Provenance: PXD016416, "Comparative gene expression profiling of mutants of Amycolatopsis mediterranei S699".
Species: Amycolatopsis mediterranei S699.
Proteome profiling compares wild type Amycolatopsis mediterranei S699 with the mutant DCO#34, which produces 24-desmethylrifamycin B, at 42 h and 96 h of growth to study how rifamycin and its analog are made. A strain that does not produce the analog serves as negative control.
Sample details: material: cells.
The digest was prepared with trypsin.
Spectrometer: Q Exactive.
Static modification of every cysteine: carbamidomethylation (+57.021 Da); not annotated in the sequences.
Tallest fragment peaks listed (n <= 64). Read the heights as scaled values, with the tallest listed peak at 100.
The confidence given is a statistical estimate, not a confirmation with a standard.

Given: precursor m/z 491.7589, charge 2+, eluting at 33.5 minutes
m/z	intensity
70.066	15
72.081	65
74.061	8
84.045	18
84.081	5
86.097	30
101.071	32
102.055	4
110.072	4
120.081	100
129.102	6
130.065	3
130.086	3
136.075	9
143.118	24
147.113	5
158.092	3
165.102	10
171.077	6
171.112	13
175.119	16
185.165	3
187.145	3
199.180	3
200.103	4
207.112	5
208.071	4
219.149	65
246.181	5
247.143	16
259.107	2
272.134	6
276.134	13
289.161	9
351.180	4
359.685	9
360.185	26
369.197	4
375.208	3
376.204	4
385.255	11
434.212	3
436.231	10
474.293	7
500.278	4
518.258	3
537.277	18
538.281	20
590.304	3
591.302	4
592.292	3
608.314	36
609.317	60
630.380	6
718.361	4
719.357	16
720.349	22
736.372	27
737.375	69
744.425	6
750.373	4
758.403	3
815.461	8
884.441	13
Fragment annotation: [(175.119, "y1"), (289.161, "y2"), (436.231, "y3"), (537.277, "y4"), (608.314, "y5"), (736.372, "y6"), (247.143, "b2"), (158.092, "y1-NH3"), (272.134, "y2-NH3"), (590.304, "y5-H2O"), (718.361, "y6-H2O"), (359.685, "y6-H2O^2"), (219.149, "a2"), (200.103, "internal QA"), (276.134, "internal FQ"), (72.081, "imm V"), (74.061, "imm T"), (84.045, "imm Q-NH3"), (101.071, "imm Q"), (120.081, "imm F")]
Assignment: VFQATFNR - 99%
Modifications: none | Error: +0.0 ppm | Matched intensity: 50% | Cleavages seen: 6 of 7 | From protein: LmbE family protein (RAM_35985, A0A9R0P3Q7) | Observed mass: 981.503 Da | Stretches of unproven order: V1-F2